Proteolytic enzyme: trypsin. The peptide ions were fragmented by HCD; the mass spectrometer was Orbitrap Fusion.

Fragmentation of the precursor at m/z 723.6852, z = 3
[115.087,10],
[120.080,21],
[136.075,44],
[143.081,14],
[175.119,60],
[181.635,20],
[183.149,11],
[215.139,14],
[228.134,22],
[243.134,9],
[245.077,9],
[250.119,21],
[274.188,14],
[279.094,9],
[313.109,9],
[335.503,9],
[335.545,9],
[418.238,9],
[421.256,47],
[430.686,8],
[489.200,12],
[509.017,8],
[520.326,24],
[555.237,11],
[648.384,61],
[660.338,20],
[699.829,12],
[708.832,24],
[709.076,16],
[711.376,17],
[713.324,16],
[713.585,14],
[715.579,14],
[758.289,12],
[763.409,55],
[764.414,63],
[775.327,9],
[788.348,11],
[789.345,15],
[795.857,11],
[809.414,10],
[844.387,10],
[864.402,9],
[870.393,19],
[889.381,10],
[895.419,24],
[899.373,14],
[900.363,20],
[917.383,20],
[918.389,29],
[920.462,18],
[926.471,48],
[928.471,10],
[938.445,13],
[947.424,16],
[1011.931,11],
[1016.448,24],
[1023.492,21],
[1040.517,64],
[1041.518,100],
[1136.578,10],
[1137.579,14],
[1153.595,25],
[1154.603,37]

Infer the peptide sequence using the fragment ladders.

A neutral mass of 2168.034 Da follows from the precursor at m/z 723.6852 with charge 3+.

y ladder, read from the C-terminal end, beginning with water plus a proton (19.018):
y1 175.119: +156.101 = R
y2 274.188: +99.069 = V
y3 421.256: +147.068 = F
y4 520.326: +99.070 = V
y5 648.384: +128.058 = Q
y6 763.409: +115.025 = D
y7 926.471: +163.062 = Y
y8 1040.517: +114.046 = N
y9 1153.595: +113.078 = L/I
Gap from the last y ion to MH+: 1015.45 = a gap (residues unknown)

Reading the b ions from the N-terminus, with a proton (1.007) as the start:
b2 143.081: +142.074 = maybe A + A
b(n) 788.348: +645.267 = a gap (residues unknown)
b(n) 917.383: +129.035 = E
b(n) 1016.448: +99.065 = V

Sequence with mass gaps: [gap 142.074][gap 645.267]EVLNYDQVFVR. Each L may be isoleucine.

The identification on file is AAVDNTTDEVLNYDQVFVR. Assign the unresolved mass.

AA accounts for the 142.074 gap (calc. 142.074).
VDNTTD accounts for the 645.267 gap (calc. 645.261).
Total: 2168.039 Da calculated, 2168.034 Da from the precursor.

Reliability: secure
Matched peaks:
| m/z | ion |
|---|---|
| 115.087 | a2 |
| 120.080 | Imm-F |
| 136.075 | Imm-Y |
| 143.081 | b2 |
| 175.119 | y1 |
| 228.134 | internal LN |
| 245.077 | internal DE |
| 274.188 | y2 |
| 421.256 | y3 |
| 520.326 | y4 |
| 555.237 | b6-NH3 |
| 648.384 | y5 |
| 763.409 | y6 |
| 788.348 | b8 |
| 899.373 | b9-H2O |
| 900.363 | b9-NH3 |
| 917.383 | b9 |
| 926.471 | y7 |
| 1016.448 | b10 |
| 1023.492 | y8-NH3 |
| 1040.517 | y8 |
| 1136.578 | y9-NH3 |
| 1137.579 | y9-NH3 isotope |
| 1153.595 | y9 |